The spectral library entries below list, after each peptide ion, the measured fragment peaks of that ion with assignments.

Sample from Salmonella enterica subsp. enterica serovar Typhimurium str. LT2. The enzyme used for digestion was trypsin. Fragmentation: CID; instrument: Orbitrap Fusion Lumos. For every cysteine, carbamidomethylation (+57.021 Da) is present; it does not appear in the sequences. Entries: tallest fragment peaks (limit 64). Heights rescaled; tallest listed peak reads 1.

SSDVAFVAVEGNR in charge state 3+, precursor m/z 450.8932
229.111, 0.02 y4-H2O++
238.117, 0.02 y4++
279.138, 0.01 y5-NH3++
287.651, 0.26 y5++
289.162, 0.04 y2+
290.098, 0.01 b3+
300.155, 0.06 int AVE
314.164, 0.01 y6-H2O++
323.170, 0.26 y6++
329.157, 0.04 y3-NH3+
346.184, 1.00 y3+
353.674, 0.14
361.172, 0.01 a4+
364.191, 0.01 y7-NH3++
371.229, 0.02
372.704, 0.24 y7++
380.188, 0.02
389.167, 0.05 b4+
389.193, 0.54
399.224, 0.25 int VAVE
429.722, 0.04
438.727, 0.91
442.194, 0.01 b5-H2O+
442.245, 0.01
442.272, 0.03
457.216, 0.02 y4-H2O+
458.200, 0.03 y4-NH3+
460.204, 0.15 b5+
475.226, 0.78 y4+
481.757, 0.04 y9++
494.243, 0.04
503.248, 0.55
531.291, 0.02 y10++
531.759, 0.04
546.293, 0.12
556.285, 0.01 y5-H2O+
557.270, 0.02 y5-NH3+
574.295, 0.36 y5+
580.293, 0.01 y11-NH3++
588.804, 0.07 y11++
589.261, 0.04 b6-H2O+
607.273, 0.50 b6+
617.330, 0.04
620.381, 0.01
645.332, 0.18 y6+
670.321, 0.02
688.330, 0.03 b7-H2O+
702.382, 0.01
706.341, 0.33 b7+
741.356, 0.01
759.367, 0.03 b8-H2O+
777.378, 0.36 b8+
831.426, 0.01
858.428, 0.01 b9-H2O+
876.446, 0.07 b9+
Conf.: 99%

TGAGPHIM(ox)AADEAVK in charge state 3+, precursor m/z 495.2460
159.076, 0.04 b2+
212.103, 0.01 b3-H2O+
230.114, 0.03 b3+
287.135, 0.01 b4+
442.556, 0.02 y13+++
446.261, 0.02 y4+
461.563, 0.01 y14+++
462.226, 0.01 b10++
473.913, 0.02 p-CH4SO+++
482.244, 0.03 y9++
489.242, 0.16 p-H2O+++
519.737, 0.02 b11++
521.247, 0.01 b6+
561.288, 0.02 y5+
599.300, 0.11 y11++
619.778, 0.01 b13++
627.811, 0.42 y12++
631.330, 0.02 y13-CH4SO++
663.329, 1.00 y13++
691.840, 0.43 y14++
703.361, 0.02 y7+
Conf.: 99%